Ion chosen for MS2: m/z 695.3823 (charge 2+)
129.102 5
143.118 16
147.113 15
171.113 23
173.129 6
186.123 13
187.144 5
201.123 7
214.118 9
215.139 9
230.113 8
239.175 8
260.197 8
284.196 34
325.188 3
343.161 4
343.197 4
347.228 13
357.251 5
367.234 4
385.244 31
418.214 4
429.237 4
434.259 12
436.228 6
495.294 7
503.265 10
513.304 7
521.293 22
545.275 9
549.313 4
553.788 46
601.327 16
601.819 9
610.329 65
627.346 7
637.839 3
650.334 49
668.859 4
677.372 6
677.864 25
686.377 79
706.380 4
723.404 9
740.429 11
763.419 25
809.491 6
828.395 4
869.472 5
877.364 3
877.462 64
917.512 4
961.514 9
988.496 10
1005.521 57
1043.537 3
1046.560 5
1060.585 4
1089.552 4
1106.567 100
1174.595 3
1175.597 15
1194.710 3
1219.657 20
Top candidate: GLLTQNIESSSLK
Est. probability: 0.99
Modified residues: none; Molecular formula: C59H104N16O22; Calculated monoisotopic mass: 1388.7511 Da; Share of listed intensity explained: 84%; Cleavages seen: 11 of 12; Observed mass: 1388.750 Da
Marked peaks: y10 (1106.567); prec-H2O++ (686.377); y11++ (610.329); y8 (877.462); y9 (1005.521); y6 (650.334); y10++ (553.788); b3 (284.196); b4 (385.244); y7 (763.419); b2 (171.113); y5 (521.293); y11 (1219.657); a2 (143.118); y11-H2O++ (601.327); y1 (147.113); y3 (347.228); y4 (434.259); b7 (740.429); y9++ (503.265); y9-NH3 (988.496); y11-NH3++ (601.819); int. LT (215.139); y10-NH3++ (545.275); b7-NH3 (723.404); y2 (260.197); int. TQ (230.113); int. SL (201.123); b5-H2O (495.294); b5 (513.304); b6 (627.346); int. SL-CO (173.129); y1-H2O (129.102); b8 (869.472); a4 (357.251); int. LT-CO (187.144); b4-H2O (367.234); int. LTQ (343.197); int. LTQ-H2O (325.188); b10 (1043.537)

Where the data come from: Experimental condition: run type: standard. Fragment ions were generated by HCD. The peptides are synthetic standards.